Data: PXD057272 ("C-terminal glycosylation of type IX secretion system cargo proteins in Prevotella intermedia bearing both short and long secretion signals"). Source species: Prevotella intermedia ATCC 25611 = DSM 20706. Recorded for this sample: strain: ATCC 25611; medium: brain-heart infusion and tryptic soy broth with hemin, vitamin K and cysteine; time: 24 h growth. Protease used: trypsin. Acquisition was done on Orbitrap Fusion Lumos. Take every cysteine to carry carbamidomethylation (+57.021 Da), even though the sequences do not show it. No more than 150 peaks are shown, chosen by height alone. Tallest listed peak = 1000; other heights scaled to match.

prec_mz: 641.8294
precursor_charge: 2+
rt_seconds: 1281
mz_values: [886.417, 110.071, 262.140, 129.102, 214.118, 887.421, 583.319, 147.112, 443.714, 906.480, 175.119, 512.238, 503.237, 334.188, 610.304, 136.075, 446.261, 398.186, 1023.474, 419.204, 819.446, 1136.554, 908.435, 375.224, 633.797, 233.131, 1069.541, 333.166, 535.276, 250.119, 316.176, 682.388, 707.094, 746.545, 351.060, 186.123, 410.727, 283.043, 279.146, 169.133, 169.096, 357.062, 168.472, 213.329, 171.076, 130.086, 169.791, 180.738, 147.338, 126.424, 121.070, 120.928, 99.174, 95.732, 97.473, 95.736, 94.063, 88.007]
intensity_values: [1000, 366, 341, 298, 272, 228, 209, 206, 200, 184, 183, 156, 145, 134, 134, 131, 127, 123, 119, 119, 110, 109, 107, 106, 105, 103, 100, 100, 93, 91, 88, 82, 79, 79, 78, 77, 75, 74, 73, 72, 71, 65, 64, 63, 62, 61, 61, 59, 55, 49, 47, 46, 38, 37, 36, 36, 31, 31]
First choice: no peptide assigned